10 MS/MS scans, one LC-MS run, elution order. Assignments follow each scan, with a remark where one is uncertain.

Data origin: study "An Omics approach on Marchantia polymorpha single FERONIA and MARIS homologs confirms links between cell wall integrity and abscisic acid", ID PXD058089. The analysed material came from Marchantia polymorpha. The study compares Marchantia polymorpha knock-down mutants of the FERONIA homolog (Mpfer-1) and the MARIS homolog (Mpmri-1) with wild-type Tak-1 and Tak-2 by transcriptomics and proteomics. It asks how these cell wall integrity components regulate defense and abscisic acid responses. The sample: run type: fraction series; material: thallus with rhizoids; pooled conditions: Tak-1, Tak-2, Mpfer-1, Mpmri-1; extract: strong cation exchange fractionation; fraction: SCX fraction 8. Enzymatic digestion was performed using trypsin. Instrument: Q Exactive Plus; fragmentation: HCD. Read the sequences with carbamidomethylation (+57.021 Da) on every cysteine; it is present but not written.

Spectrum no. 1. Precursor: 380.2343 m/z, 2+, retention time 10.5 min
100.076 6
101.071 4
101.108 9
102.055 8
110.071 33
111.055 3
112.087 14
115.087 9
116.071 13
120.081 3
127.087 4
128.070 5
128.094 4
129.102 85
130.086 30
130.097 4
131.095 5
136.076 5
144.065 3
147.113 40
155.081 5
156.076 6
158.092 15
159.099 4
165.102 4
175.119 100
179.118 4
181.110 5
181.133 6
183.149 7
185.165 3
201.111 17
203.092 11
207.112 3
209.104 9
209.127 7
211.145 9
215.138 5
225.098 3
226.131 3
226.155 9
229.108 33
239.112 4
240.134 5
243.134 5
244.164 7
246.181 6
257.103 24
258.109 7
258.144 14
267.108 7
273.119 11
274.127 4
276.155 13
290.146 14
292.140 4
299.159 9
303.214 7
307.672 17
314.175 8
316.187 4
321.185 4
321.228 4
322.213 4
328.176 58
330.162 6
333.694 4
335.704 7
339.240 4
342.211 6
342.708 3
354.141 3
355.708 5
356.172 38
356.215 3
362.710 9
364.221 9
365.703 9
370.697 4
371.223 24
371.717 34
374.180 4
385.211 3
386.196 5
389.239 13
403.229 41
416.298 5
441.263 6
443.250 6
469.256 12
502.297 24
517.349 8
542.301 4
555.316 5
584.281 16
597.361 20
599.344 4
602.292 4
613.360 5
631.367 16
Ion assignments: none
Sequence: not identified

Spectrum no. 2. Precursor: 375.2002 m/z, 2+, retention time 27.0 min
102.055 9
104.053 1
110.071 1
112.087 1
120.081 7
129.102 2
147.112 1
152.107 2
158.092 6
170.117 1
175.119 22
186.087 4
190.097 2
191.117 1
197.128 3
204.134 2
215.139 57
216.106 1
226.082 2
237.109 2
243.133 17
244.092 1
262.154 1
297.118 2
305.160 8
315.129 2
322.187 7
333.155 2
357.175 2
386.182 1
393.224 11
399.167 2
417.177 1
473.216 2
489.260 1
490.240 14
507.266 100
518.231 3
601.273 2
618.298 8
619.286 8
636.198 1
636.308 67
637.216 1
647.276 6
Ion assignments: none
Sequence: no confident match

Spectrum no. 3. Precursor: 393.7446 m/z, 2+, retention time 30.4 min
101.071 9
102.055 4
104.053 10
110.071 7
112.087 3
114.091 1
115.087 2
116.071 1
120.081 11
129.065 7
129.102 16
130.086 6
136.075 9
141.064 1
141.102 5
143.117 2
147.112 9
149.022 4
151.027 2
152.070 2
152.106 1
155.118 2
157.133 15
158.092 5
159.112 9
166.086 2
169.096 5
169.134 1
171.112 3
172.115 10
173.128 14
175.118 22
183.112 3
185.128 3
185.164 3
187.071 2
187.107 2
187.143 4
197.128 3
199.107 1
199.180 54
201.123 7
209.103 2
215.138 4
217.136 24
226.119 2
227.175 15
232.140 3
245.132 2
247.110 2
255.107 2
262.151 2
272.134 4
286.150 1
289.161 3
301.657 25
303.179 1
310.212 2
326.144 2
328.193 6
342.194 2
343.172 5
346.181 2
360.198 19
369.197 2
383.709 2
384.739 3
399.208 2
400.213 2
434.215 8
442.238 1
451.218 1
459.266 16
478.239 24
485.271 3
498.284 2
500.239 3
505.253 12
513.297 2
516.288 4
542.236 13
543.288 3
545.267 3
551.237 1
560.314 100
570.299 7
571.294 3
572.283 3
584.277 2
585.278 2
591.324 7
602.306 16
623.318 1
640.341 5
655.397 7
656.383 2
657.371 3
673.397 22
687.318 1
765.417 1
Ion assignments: 175.118 = y1 +R; 289.161 = y2 +N; 360.198 = y3 +A; 459.266 = y4 +V; 560.314 = y5 +T; 673.397 = y6 +L; 227.175 = b2 +IL; 158.092 = y1-NH3; 272.134 = y2-NH3; 343.172 = y3-NH3; 442.238 = y4-NH3; 543.288 = y5-NH3; 328.193 = y6-H2O^2+; 310.212 = b3-H2O; 199.180 = a2; 384.739 = parent-H2O^2+; 143.117 = internal VA-CO; 171.112 = internal VA; 173.128 = internal TV-CO; 183.112 = internal TV-H2O; 187.143 = internal LT-CO; 197.128 = internal LT-H2O; 201.123 = internal TV; 215.138 = internal LT; 112.087 = imm R-NH3
Sequence: ILTVANR - 98%
Source protein: Beta-amylase (AXG93_4346s1230, A0A176WRX4)

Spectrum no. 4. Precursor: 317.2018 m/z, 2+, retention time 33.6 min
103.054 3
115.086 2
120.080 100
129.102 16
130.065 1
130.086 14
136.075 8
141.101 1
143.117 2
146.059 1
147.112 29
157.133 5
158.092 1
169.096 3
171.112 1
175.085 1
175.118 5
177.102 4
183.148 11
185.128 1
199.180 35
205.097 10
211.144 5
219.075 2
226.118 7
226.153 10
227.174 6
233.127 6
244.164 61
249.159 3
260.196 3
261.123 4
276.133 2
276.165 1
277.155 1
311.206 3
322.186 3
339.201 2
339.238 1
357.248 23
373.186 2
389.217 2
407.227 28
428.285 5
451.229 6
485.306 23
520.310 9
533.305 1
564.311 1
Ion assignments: none
Sequence: unknown

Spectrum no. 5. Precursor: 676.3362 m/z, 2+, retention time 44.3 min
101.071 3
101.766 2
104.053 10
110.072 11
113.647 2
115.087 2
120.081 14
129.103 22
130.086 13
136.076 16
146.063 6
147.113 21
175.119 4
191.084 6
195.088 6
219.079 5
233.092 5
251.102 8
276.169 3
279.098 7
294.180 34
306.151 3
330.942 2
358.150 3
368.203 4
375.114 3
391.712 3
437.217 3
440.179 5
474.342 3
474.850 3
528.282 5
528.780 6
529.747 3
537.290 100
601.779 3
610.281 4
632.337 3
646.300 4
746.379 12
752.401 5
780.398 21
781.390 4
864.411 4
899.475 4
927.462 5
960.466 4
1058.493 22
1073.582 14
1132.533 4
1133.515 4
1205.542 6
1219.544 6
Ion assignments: 147.113 = y1 +K; 294.180 = y2 +F; 1073.582 = y9; 537.290 = y9^2+; 279.098 = b2 +YD; 646.300 = b5 +PNR; 1058.493 = b9; 529.747 = b9^2+; 1205.542 = b10 +F; 129.103 = y1-H2O; 130.086 = y1-NH3; 276.169 = y2-H2O; 528.282 = y9-H2O^2+; 528.780 = y9-NH3^2+; 251.102 = a2; 368.203 = internal PNR; 120.081 = imm F; 136.076 = imm Y
Sequence: YDPNRPSVEFK - 65%; or something unlisted - 35%

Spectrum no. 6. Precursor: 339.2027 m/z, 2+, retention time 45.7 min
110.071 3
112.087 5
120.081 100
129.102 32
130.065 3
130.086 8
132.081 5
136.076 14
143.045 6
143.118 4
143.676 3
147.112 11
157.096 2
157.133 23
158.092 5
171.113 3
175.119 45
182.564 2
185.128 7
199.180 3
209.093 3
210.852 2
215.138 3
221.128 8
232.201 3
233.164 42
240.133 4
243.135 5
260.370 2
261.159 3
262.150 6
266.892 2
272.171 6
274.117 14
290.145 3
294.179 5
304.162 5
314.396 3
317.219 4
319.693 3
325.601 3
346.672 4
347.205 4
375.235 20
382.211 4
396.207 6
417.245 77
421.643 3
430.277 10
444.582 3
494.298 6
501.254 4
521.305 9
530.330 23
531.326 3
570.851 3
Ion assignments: none
Sequence: no peptide assigned

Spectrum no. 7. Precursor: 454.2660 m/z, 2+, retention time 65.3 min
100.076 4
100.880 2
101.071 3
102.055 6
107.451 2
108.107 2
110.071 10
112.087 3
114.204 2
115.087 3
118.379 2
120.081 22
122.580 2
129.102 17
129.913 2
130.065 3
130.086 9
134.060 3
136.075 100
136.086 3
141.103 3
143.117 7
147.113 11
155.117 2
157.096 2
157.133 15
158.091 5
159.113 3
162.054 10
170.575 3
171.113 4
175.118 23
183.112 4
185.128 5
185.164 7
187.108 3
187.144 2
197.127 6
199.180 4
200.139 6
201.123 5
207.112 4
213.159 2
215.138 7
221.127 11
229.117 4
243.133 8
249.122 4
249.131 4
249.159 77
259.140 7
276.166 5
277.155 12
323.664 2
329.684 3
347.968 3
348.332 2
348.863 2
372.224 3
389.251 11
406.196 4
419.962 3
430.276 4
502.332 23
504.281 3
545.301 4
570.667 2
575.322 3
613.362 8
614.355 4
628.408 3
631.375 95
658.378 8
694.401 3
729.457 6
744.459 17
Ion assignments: none
Sequence: no confident match

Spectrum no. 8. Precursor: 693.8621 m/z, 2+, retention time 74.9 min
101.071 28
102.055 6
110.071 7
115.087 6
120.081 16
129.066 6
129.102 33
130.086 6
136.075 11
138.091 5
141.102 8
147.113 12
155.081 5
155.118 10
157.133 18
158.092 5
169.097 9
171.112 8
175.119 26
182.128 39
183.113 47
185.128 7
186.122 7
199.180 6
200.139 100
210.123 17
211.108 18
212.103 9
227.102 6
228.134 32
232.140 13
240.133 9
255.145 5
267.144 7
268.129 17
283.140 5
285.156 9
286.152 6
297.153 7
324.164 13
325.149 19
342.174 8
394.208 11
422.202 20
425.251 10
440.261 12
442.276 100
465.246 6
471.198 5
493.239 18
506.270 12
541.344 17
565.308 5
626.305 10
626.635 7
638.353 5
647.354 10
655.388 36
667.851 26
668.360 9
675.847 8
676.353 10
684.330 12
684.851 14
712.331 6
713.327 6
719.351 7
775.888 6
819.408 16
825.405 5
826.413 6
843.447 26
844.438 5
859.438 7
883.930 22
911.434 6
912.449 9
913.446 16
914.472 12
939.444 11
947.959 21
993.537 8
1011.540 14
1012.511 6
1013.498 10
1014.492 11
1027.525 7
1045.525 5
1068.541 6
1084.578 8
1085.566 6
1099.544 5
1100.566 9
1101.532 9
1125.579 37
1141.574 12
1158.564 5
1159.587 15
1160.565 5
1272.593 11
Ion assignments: none
Sequence: no confident match

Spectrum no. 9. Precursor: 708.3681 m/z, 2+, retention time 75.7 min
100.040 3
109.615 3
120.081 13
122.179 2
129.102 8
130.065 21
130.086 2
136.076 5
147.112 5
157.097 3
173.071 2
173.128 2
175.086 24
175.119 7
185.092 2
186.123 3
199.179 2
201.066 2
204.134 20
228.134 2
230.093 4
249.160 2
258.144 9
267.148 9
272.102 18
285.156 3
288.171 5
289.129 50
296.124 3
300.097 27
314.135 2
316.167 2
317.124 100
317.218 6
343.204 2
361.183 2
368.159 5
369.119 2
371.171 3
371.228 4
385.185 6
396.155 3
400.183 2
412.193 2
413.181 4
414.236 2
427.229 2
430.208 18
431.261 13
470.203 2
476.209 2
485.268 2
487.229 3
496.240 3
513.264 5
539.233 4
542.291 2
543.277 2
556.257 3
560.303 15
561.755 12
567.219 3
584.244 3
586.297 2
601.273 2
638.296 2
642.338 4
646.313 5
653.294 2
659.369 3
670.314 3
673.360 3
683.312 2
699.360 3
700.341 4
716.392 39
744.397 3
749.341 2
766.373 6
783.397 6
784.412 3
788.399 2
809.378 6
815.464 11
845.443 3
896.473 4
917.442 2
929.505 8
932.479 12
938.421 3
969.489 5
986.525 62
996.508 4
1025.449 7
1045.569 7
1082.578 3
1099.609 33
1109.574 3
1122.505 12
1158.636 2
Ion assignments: none
Sequence: unassigned
A peptide near this m/z would explain some peaks: FFPSEYGLDADR, charge 2, m/z 708.82; its peaks: 175.119 = y1; 361.183 = y3; 476.209 = y4; 646.313 = y6; 809.378 = y7; 938.421 = y8; 1025.449 = y9; 1122.505 = y10

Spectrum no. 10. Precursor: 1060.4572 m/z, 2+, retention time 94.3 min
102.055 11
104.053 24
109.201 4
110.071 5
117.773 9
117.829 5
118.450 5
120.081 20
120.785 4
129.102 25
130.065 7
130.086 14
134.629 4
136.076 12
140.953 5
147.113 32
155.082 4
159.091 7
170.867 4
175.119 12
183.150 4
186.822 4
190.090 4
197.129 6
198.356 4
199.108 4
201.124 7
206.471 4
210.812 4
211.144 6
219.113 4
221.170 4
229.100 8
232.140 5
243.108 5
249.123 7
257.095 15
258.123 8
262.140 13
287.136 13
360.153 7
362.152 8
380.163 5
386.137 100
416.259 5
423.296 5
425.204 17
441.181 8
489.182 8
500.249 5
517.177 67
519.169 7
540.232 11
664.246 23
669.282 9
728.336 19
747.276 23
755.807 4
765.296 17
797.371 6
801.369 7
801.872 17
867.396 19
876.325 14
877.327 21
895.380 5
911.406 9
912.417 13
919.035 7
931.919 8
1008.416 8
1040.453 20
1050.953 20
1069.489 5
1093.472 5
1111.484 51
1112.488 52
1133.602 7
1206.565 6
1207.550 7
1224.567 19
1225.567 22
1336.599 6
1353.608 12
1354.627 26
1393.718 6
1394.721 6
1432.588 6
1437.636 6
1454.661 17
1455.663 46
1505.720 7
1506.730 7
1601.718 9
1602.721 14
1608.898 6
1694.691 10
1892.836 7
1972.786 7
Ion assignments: none
Sequence: not identified